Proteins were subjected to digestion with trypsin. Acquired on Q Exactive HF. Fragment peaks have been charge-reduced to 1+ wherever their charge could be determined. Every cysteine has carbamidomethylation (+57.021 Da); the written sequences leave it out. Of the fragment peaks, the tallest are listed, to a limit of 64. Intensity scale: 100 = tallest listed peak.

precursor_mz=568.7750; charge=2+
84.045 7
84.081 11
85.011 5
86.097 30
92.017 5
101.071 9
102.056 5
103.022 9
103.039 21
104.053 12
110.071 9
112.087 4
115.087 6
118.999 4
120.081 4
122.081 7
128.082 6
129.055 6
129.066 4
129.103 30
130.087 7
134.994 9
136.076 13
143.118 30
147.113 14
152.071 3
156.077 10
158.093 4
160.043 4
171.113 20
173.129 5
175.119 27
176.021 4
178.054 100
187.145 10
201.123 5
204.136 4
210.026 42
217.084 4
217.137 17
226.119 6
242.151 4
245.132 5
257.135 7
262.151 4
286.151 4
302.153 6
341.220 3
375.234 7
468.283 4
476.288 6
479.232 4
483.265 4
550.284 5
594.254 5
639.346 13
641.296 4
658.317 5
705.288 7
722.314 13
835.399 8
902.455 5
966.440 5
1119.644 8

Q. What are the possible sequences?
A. AVMIQDM[+15.9949]QGK
Conf.: 0.99
Close rivals: nothing close

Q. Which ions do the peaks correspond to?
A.
y1 +K	147.11
y2 +G	204.14
y4 +M[+15.9949]Q	479.23
y5 +D	594.25
y6 +Q	722.31
y7 +I	835.40
y8 +M	966.44
b2 +AV	171.11
b3 +M	302.15
b6 +IQD	658.32
y1-H2O	129.10
y1-NH3	130.09
y6-NH3	705.29
b6-NH3	641.30
a2	143.12
immonium Q-NH3	84.05
immonium K-NH3	84.08
immonium L/I	86.10
immonium Q	101.07
immonium M	104.05

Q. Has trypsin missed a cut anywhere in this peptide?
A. It has none.

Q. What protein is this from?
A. Arginine--tRNA ligase, cytoplasmic (YDR341C, Q05506, Saccharomyces cerevisiae), residues 457 to 466.